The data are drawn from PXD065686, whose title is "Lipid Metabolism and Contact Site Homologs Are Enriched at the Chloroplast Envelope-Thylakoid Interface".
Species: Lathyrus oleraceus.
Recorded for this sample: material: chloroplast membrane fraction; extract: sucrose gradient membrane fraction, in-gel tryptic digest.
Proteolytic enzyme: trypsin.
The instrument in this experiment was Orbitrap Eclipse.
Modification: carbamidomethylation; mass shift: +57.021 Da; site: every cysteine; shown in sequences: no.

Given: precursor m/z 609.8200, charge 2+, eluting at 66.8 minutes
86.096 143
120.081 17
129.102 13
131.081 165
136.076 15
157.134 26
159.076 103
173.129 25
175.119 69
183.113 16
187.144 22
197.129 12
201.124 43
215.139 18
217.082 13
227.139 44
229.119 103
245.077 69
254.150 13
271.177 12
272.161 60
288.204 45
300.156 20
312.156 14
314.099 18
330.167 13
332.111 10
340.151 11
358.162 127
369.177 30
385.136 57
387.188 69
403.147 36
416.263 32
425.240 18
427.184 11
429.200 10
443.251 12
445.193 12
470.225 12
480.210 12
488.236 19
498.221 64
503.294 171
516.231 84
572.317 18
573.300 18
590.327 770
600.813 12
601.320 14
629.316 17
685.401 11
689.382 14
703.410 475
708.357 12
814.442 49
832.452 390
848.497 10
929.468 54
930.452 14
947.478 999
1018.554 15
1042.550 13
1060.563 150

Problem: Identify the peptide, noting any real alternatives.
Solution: SAIDEISSQLR, very strong, 99%

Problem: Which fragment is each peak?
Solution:
  86.096 immonium L/I
  131.081 a2
  159.076 b2
  173.129 internal IS-CO
  175.119 y1
  183.113 internal IS-H2O
  201.124 internal IS
  217.082 internal DE-CO
  229.119 internal ID
  245.077 internal DE
  254.150 b3-H2O
  271.177 y2-NH3
  272.161 b3
  288.204 y2
  300.156 internal AID
  312.156 internal EIS-H2O
  330.167 internal EIS
  340.151 internal IDE-H2O
  358.162 internal IDE
  369.177 b4-H2O
  387.188 b4
  416.263 y3
  429.200 internal AIDE
  445.193 internal DEIS
  488.236 a5
  498.221 b5-H2O
  503.294 y4
  516.231 b5
  572.317 y5-H2O
  573.300 y5-NH3
  590.327 y5
  600.813 prec-H2O(2+)
  601.320 a6
  629.316 b6
  685.401 y6-H2O
  703.410 y6
  814.442 y7-H2O
  832.452 y7
  929.468 y8-H2O
  930.452 y8-NH3
  947.478 y8
  1042.550 y9-H2O
  1060.563 y9

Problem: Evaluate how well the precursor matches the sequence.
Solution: theoretical_mz=609.8199; error=+0.2 ppm.

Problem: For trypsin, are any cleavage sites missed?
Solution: None were missed.

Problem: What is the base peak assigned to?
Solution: At m/z 947.478 the ion is y8, which denotes the last 8 residues (DEISSQLR), charge 1+.